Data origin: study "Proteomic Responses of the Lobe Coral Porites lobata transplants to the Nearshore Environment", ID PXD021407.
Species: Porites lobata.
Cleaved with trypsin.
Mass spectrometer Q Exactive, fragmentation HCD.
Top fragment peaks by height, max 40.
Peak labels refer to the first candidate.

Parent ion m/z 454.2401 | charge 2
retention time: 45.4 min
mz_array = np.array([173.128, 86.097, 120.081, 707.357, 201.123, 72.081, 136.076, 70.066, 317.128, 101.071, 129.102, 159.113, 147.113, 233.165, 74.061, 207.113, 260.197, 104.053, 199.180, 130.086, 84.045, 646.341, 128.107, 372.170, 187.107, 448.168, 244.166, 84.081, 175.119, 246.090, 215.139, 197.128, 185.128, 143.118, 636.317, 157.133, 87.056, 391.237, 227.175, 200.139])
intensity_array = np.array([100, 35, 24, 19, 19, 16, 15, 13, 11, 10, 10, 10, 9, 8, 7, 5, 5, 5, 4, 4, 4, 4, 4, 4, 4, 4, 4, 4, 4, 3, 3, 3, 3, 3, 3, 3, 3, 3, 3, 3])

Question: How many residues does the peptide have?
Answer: The peptide is 8 residues long.

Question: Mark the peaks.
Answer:
| m/z | ion |
|---|---|
| 173.128 | a2 |
| 86.097 | Imm-L/I |
| 707.357 | y6 |
| 201.123 | b2 |
| 72.081 | Imm-V |
| 317.128 | int(AMN) |
| 129.102 | y1-H2O |
| 147.113 | y1 |
| 74.061 | a1 |
| 260.197 | y2 |
| 104.053 | Imm-M |
| 130.086 | y1-NH3 |
| 448.168 | int(AMNM) |
| 244.166 | a3 |
| 84.081 | Imm-K-NH3 |
| 246.090 | int(MN) |
| 636.317 | y5 |
| 87.056 | Imm-N |
| 391.237 | y3 |

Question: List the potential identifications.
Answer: TVAMNMLK
Conf.: 99%

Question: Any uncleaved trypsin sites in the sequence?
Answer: Missed sites: 0.

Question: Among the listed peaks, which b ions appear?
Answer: b2.

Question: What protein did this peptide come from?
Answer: Phosphatidylethanolamine-binding protein (PLOB_00016099, A0ABN8MQS5), residues 203 to 210.